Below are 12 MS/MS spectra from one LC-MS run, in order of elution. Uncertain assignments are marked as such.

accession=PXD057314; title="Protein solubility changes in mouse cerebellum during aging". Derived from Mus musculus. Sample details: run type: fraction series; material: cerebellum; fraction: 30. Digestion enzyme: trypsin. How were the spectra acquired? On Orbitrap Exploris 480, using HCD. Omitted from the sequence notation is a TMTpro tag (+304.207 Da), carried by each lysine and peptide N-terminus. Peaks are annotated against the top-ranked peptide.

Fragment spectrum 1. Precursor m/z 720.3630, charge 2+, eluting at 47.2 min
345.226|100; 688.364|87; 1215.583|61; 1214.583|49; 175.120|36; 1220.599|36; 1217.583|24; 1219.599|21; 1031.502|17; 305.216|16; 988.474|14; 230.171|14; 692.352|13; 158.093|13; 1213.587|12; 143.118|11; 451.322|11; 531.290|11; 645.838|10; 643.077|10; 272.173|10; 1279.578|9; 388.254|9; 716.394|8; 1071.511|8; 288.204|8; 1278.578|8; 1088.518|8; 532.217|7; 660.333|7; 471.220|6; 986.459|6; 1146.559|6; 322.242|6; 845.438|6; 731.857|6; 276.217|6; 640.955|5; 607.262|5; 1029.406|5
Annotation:
- y1 +R, 175.120
- y2 +I, 288.204
- y3 +G, 345.226
- y5 +AD, 531.290
- y6 +E, 660.333
- y9 +AQE, 988.474
- y1-NH3, 158.093
- b4-CH4SO, 716.394
- b5-CH4SO, 845.438
- b7-CH4SO, 1031.502
- b8-CH4SO, 1088.518
- precursor-CH4SO^2, 688.364
- whole tag, 305.216
Peptide call: M(ox)AQEEADGIR (confidence 0.99)
Modified residues: oxidation on M1
Taxon: Mus musculus
Neutral mass: 1438.711 Da

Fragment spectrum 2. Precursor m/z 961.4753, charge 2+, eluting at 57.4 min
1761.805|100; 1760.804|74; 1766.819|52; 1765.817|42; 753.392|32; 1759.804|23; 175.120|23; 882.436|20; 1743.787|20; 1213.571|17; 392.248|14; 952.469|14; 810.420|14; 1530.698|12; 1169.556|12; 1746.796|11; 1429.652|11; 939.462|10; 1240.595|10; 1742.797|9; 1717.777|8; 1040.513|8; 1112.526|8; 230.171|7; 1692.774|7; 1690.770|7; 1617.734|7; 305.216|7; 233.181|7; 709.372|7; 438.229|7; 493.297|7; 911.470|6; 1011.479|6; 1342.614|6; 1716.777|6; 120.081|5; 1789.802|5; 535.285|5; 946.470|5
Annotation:
- y1 +R, 175.120
- y5, 535.285
- y7 +AF, 753.392
- y8 +E, 882.436
- y9 +E, 1011.479
- y10 +T, 1112.526
- y11 +T, 1213.571
- y12 +E, 1342.614
- y13 +S, 1429.652
- y14 +T, 1530.698
- b1 +S, 392.248
- b2 +T, 493.297
- b4 +SE, 709.372
- b5 +T, 810.420
- b6 +T, 911.470
- b7 +E, 1040.513
- b8 +E, 1169.556
- b9 +A, 1240.595
- precursor-H2O^2, 952.469
- immonium F, 120.081
- whole tag, 305.216
Peptide call: STSETTEEAFSSSVR (confidence 0.99)
Modified residues: only the fixed ones
Taxon: Mus musculus
Neutral mass: 1920.936 Da

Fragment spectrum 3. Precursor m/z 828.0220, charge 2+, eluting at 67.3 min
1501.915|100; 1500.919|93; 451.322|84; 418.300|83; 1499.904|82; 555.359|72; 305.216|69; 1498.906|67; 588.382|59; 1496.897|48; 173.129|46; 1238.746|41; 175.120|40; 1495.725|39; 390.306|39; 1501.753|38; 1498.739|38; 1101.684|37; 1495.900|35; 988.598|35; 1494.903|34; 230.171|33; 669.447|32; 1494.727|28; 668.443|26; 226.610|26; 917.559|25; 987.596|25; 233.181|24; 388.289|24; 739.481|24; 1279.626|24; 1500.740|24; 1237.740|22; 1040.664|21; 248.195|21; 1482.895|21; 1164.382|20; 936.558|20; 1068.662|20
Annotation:
- y1 +K, 451.322
- y2 +H, 588.382
- y6, 987.596
- y8 +HL, 1237.740
- b1 +I, 418.300
- b2 +H, 555.359
- b3 +L, 668.443
- b4 +A, 739.481
- b6-H2O, 936.558
- a1, 390.306
- whole tag, 305.216
Peptide call: IHLAQSLHK (confidence 0.99)
Modified residues: only the fixed ones
Taxon: Mus musculus
Neutral mass: 1654.029 Da

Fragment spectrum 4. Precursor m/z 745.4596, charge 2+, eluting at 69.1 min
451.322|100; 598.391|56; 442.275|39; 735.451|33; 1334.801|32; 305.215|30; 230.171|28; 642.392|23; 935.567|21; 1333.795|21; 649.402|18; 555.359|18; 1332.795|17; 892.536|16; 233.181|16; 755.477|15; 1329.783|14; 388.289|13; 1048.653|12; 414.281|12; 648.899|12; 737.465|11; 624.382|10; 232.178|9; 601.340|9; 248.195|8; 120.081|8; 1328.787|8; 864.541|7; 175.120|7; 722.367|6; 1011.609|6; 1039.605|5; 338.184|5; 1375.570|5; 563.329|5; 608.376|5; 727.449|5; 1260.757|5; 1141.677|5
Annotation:
- y1 +K, 451.322
- y2 +F, 598.391
- y3 +H, 735.451
- y5 +SI, 935.567
- y6 +I, 1048.653
- b1 +H, 442.275
- b2 +I, 555.359
- b3 +S, 642.392
- b4 +I, 755.477
- b5 +H, 892.536
- b6 +F, 1039.605
- b3-H2O, 624.382
- b4-H2O, 737.465
- a1, 414.281
- a5, 864.541
- a6, 1011.609
- int. SIH, 338.184
- immonium F, 120.081
- whole tag, 305.215
Peptide call: HISIHFK (confidence 0.90)
Modified residues: only the fixed ones
Taxon: Mus musculus
Neutral mass: 1488.905 Da

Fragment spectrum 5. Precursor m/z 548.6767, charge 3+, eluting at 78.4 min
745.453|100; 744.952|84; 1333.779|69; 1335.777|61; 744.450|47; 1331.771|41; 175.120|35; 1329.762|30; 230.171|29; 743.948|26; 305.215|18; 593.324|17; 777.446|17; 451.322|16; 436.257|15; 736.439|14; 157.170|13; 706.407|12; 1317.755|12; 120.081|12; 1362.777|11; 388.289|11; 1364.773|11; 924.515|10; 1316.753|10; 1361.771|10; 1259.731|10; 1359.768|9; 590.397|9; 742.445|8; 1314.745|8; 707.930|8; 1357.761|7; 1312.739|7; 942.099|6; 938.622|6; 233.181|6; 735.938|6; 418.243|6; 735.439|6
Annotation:
- y1 +R, 175.120
- y5, 938.622
- b3 +SNS, 593.324
- b4 +L, 706.407
- b5 +A, 777.446
- b6 +F, 924.515
- y2-NH3, 590.397
- immonium F, 120.081
- whole tag, 305.215
Peptide call: SNSLAFIKR (confidence 0.90)
Modified residues: only the fixed ones
Taxon: Mus musculus
Neutral mass: 1643.008 Da

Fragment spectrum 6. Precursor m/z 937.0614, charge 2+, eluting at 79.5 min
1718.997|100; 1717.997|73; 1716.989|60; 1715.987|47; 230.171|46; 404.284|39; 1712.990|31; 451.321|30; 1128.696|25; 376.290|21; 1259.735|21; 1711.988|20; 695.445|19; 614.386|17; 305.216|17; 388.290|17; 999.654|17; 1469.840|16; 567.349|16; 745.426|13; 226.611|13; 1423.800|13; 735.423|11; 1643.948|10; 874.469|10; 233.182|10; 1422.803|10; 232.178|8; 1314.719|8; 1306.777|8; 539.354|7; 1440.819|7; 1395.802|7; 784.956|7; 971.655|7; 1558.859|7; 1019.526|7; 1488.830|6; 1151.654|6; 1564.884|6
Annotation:
- y1 +K, 451.321
- y2 +Y, 614.386
- y3 +M, 745.426
- y4 +E, 874.469
- y5 +K, 1306.777
- y6 +Y, 1469.840
- y6^2, 735.423
- b1 +V, 404.284
- b2 +Y, 567.349
- b3 +K, 999.654
- b4 +E, 1128.696
- b5 +M, 1259.735
- b6 +Y, 1422.803
- a1, 376.290
- a2, 539.354
- a3, 971.655
- whole tag, 305.216
- b6 13C, 1423.800
Peptide call: VYKEMYK (confidence 0.99)
Modified residues: only the fixed ones
Taxon: Mus musculus
Neutral mass: 1872.108 Da

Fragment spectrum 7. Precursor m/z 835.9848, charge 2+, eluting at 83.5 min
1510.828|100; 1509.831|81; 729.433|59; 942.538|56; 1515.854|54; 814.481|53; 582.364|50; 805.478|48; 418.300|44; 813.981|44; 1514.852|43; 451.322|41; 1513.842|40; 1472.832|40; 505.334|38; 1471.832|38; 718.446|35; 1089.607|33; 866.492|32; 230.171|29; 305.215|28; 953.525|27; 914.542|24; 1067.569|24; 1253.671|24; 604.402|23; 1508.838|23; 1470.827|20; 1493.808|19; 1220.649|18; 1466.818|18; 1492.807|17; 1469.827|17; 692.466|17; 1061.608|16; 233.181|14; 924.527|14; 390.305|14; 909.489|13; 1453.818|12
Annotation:
- y1 +K, 451.322
- y2 +M, 582.364
- y3 +F, 729.433
- y4 +H, 866.492
- y5 +S, 953.525
- y6 +N, 1067.569
- y8 +SV, 1253.671
- b1 +L, 418.300
- b2 +S, 505.334
- b3 +V, 604.402
- b4 +N, 718.446
- b5 +S, 805.478
- b6 +H, 942.538
- b7 +F, 1089.607
- b8 +M, 1220.649
- b6-H2O, 924.527
- a1, 390.305
- a6, 914.542
- a7, 1061.608
- whole tag, 305.215
Peptide call: LSVNSHFMK (confidence 0.99)
Modified residues: only the fixed ones
Taxon: Mus musculus
Neutral mass: 1669.955 Da

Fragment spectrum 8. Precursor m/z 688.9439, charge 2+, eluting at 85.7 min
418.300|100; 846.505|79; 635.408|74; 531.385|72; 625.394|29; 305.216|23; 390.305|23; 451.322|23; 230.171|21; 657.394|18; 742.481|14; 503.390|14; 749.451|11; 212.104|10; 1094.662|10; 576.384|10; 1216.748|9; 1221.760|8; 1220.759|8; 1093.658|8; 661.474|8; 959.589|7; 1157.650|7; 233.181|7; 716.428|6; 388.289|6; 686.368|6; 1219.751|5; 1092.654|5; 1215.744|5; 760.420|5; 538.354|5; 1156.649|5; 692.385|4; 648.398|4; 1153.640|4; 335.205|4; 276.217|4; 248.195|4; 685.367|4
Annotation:
- y1 +K, 451.322
- y2 +S, 538.354
- y3 +P, 635.408
- y4 +N, 749.451
- y5 +P, 846.505
- y6 +I, 959.589
- b1 +L, 418.300
- b2 +I, 531.385
- b4 +PN, 742.481
- a1, 390.305
- a2, 503.390
- int. PN, 212.104
- whole tag, 305.216
Peptide call: LIPNPSK (confidence 0.99)
Modified residues: only the fixed ones
Taxon: Mus musculus
Neutral mass: 1375.873 Da

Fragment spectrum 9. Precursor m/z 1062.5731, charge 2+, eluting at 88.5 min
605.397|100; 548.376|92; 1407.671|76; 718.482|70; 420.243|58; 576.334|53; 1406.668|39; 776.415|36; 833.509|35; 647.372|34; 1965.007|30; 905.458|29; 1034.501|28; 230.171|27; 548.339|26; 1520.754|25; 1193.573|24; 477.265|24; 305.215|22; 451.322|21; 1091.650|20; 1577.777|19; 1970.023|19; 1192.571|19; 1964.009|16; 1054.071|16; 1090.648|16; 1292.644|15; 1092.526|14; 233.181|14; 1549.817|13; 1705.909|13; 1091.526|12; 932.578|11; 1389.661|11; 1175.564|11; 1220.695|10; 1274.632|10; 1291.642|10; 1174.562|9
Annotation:
- y1 +K, 451.322
- y2 +P, 548.376
- y3 +G, 605.397
- y4 +L, 718.482
- y5 +D, 833.509
- y6 +V, 932.578
- y8 +GT, 1090.648
- b1 +D, 420.243
- b2 +G, 477.265
- b3 +V, 576.334
- b4 +A, 647.372
- b5 +E, 776.415
- b6 +E, 905.458
- b7 +E, 1034.501
- b8 +G, 1091.526
- b9 +T, 1192.571
- b10 +V, 1291.642
- b11 +D, 1406.668
- b9-H2O, 1174.562
- a3, 548.339
- precursor-NH3^2, 1054.071
- whole tag, 305.215
- y8 13C, 1091.650
- b8 13C, 1092.526
- b9-H2O 13C, 1175.564
- b9 13C, 1193.573
- b10 13C, 1292.644
Peptide call: DGVAEEEGTVDLGPK (confidence 0.99)
Modified residues: only the fixed ones
Taxon: Mus musculus
Neutral mass: 2123.132 Da

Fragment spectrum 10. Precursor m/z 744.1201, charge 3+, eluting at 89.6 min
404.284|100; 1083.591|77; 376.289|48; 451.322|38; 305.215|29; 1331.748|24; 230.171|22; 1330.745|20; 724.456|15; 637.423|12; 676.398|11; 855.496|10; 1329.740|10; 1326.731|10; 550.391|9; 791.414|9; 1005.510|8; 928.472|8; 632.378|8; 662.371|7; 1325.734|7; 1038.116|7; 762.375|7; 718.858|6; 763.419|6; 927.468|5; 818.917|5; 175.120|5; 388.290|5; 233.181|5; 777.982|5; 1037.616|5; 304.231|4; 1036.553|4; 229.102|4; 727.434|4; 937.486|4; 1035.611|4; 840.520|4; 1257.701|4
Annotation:
- y1 +K, 451.322
- y3 +FE, 727.434
- y4 +L, 840.520
- y8^2, 777.982
- b4, 676.398
- whole tag, 305.215
Peptide call: GSLNPGKQLFEK (confidence 0.90)
Modified residues: only the fixed ones
Neutral mass: 2229.338 Da

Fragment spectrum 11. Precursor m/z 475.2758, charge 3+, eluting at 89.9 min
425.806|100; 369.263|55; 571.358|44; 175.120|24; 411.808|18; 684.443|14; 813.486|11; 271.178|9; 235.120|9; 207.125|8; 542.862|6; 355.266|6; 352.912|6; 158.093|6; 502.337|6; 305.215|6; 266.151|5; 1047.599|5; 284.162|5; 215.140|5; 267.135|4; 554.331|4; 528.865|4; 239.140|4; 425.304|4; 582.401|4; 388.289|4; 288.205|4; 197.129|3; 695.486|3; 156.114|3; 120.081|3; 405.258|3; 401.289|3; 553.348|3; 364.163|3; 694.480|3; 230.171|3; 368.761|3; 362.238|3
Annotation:
- y1 +R, 175.120
- y2 +L, 288.205
- y1-NH3, 158.093
- y2-NH3, 271.178
- whole tag, 305.215
Peptide call: SLSMLHYLR (confidence 0.65); none of these (confidence 0.35)
Neutral mass: 1422.806 Da

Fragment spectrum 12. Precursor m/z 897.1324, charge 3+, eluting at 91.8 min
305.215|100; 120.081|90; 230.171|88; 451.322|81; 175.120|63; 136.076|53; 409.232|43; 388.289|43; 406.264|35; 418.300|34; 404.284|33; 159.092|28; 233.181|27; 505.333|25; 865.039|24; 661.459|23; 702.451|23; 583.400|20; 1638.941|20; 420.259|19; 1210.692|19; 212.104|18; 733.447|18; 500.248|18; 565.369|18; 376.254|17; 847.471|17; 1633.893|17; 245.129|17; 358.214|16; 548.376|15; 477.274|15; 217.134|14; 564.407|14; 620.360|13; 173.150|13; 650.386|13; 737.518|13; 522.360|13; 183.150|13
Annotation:
- y1 +R, 175.120
- b2 +SL, 505.333
- b5 +PMN, 847.471
- immonium F, 120.081
- immonium Y, 136.076
- whole tag, 305.215
Peptide call: SLPMNYYTVFYHVQEQLPR (confidence 0.60); none of these (confidence 0.40)
Neutral mass: 2688.375 Da